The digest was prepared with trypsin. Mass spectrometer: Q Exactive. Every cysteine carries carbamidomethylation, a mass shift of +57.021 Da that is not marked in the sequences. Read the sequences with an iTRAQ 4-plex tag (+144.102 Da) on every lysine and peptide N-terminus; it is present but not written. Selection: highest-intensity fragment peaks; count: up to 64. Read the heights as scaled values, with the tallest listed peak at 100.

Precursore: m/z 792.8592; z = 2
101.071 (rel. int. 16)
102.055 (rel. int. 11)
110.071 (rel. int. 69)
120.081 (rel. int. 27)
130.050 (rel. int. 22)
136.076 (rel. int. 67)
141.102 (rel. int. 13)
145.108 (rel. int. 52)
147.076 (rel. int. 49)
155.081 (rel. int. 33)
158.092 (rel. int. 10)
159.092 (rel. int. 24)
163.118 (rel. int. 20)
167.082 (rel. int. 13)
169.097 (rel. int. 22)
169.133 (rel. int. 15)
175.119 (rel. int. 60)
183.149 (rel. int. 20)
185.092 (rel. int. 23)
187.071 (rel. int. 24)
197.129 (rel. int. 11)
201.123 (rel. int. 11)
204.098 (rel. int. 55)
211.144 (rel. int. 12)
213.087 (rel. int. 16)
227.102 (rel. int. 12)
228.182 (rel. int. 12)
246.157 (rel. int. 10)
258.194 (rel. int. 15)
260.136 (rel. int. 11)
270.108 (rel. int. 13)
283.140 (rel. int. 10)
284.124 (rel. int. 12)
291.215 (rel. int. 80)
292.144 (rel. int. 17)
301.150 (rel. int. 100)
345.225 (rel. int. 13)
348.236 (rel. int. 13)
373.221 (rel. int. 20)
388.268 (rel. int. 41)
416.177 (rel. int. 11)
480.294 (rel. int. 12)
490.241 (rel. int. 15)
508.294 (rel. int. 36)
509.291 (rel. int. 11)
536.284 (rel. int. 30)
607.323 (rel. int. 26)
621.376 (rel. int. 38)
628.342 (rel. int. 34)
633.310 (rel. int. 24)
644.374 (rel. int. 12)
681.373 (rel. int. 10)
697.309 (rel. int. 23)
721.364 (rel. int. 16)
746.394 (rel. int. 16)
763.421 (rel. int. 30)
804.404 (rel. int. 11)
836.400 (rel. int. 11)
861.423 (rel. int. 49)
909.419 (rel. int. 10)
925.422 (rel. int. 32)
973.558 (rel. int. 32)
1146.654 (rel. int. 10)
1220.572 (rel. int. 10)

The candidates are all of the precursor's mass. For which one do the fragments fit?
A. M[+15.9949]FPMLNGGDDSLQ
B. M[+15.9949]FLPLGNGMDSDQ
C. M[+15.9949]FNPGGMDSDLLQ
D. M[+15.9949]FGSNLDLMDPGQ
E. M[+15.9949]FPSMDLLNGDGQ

Final answer: D, M[+15.9949]FGSNLDLMDPGQ. Ion types: b and y; matched: 2 for A, 2 for B, 2 for C, 7 for D and 3 for E.

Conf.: confident, 99%
What each peak is:
101.071	immonium Q
120.081	immonium F
130.050	y1-17
145.108	whole tag
147.076	y1
187.071	y2-17
204.098	y2
270.108	DPG internal
283.140	y3-18
284.124	y3-17
292.144	b1
301.150	y3
416.177	y4
633.310	b5-64
697.309	b5
746.394	b6-64
861.423	b7-64
925.422	b7
1220.572	b10-64